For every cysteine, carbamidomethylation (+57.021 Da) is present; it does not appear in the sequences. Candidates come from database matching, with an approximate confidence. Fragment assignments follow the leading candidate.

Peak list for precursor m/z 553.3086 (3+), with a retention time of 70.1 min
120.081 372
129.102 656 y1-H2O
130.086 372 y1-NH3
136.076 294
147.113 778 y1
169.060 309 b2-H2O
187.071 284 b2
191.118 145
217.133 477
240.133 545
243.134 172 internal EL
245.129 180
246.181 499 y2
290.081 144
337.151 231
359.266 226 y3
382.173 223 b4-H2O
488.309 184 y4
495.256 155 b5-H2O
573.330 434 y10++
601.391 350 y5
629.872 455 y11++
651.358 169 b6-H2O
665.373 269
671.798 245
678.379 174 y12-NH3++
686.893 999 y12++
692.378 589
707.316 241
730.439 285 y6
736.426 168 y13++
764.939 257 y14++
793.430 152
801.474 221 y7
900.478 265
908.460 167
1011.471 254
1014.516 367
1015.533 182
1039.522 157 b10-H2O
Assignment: EGVNLRTSAELEIVK 0.99
Mods: none
Chemical formula: C71H124N20O25
Calculated monoisotopic mass: 1656.9046 Da
From protein: Beta-centractin (LOC113492327, A0A7E5VBD2)
Observed mass: 1656.904 Da

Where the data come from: The analysed material came from Trichoplusia ni. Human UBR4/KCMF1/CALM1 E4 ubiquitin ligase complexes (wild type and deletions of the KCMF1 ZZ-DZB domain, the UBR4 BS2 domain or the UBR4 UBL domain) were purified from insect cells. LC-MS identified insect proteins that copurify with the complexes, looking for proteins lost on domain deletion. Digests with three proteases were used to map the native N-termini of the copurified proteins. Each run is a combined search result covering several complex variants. Sample details: strain: High Five cells; material: purified recombinant human UBR4/KCMF1/CALM1 complex with copurified insect proteins; extract: HisTrap affinity and size-exclusion purification. The sample was digested using trypsin. The fragmentation method was HCD, and the measurements were made on Orbitrap Exploris 480.